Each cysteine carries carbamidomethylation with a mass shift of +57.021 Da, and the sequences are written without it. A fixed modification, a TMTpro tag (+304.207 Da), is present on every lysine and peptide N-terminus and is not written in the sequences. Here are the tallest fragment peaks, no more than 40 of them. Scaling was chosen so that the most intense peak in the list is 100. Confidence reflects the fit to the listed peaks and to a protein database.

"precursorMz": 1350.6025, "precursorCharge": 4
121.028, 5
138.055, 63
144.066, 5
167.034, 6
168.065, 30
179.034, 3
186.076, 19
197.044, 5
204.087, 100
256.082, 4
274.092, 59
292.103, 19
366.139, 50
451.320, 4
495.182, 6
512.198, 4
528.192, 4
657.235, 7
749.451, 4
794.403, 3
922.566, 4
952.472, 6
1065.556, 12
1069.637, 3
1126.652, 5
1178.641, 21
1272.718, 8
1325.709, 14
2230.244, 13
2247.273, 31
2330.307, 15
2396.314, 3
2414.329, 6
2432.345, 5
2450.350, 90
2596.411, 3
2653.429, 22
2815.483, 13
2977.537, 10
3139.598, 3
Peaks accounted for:
- oxonium HexNAc fragment, 138.055
- oxonium HexNAc fragment, 144.066
- oxonium HexNAc-2H2O, 168.065
- oxonium HexNAc-H2O, 186.076
- oxonium HexNAc, 204.087
- oxonium NeuAc-H2O, 274.092
- oxonium NeuAc, 292.103
- oxonium HexHexNAc, 366.139
- y1, 451.320
- oxonium Hex2HexNAc, 528.192
- oxonium HexHexNAcNeuAc, 657.235
- b4, 794.403
- y5, 922.566
- b6, 952.472
- b7, 1065.556
- y6, 1069.637
- b8, 1178.641
- b9, 1325.709
- Y0, 2247.273
- Y1, 2450.350
- Y2, 2653.429
- Y3, 2815.483
- Y4, 2977.537
- Y5, 3139.598
Call: MTQESALIFPFLNK plus an N-glycan near 3152 Da; its composition is open - probable
Precursor neutral mass: 5398.381 Da

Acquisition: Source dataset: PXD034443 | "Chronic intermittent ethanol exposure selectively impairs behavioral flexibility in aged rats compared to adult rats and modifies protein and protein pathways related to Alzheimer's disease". The sample was obtained from Rattus norvegicus. Experimental condition: material: hippocampus; time: young adult (8 weeks old at start); tmt mix: ethanol gavage and water gavage rats; fraction: 7. Proteolytic enzyme: trypsin. Instrument: Q Exactive HF.